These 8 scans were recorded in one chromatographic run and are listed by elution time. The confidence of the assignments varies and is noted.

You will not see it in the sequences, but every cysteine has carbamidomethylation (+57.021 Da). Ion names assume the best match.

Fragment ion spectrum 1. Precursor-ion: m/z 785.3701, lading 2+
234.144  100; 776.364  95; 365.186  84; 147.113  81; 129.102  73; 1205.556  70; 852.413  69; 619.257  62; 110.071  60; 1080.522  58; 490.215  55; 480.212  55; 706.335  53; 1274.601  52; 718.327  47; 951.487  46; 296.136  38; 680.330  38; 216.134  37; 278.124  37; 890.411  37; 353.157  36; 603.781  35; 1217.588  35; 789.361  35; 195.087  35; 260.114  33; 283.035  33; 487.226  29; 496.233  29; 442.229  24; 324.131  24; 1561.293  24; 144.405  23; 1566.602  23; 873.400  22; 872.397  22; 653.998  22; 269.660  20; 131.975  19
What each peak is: none made
Possible sequences: unknown

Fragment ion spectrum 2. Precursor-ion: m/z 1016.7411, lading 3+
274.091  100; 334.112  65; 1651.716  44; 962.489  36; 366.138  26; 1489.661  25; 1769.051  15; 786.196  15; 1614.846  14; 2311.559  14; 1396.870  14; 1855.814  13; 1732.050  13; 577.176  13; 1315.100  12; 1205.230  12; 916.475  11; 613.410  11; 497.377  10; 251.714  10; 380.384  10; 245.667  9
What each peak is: none made
Possible sequences: no reliable match

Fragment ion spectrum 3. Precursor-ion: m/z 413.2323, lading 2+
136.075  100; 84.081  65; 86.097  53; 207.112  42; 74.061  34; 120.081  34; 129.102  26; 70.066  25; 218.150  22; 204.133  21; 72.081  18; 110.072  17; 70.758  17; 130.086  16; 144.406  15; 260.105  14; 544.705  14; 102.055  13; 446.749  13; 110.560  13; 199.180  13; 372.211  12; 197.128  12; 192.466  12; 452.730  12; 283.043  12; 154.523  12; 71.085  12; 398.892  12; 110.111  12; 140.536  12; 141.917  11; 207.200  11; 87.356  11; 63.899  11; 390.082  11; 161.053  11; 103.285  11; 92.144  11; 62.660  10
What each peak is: none made
Possible sequences: no reliable match

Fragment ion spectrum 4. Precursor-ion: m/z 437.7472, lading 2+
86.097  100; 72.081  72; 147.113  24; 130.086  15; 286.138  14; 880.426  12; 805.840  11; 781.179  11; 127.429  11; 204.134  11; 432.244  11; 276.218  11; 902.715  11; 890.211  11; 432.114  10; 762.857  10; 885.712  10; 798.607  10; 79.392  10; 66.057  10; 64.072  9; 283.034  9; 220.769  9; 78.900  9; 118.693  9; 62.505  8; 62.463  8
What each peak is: none made
Possible sequences: not identified

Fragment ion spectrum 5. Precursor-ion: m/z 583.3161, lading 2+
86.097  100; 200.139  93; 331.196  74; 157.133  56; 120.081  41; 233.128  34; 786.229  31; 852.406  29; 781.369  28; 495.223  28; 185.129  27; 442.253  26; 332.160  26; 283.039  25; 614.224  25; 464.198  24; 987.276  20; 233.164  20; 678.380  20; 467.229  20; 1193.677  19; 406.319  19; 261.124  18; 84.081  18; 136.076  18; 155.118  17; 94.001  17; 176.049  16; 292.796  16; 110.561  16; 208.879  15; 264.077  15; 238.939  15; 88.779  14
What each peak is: none made
Possible sequences: unidentified

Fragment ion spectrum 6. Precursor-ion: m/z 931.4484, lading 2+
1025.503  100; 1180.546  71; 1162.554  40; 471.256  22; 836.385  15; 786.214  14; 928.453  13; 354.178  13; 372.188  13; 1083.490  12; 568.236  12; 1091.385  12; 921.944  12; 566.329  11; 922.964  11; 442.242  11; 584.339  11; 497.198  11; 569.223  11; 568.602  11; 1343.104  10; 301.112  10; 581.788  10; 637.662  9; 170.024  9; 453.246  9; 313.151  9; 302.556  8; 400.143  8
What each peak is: none made
Possible sequences: no confident match

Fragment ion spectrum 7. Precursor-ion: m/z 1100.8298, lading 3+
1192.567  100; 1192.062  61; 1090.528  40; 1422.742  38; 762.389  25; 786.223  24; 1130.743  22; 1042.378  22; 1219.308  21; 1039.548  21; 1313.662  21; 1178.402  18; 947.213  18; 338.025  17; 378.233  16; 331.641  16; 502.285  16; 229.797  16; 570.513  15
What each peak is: none made
Possible sequences: no peptide assigned

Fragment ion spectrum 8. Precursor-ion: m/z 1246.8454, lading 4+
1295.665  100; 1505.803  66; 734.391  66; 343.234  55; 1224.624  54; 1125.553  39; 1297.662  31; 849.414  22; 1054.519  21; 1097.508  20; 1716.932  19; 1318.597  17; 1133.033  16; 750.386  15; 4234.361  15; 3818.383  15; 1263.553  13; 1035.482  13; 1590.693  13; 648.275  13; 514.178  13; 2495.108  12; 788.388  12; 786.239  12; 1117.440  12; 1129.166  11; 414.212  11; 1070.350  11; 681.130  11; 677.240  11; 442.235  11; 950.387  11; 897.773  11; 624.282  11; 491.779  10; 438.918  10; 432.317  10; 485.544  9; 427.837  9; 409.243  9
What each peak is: none made
Possible sequences: unknown

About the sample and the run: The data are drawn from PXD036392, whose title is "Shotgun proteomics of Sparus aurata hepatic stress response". The sample analysed here came from Sparus aurata. Proteolysis was carried out with trypsin. The mass spectrometer was Q Exactive.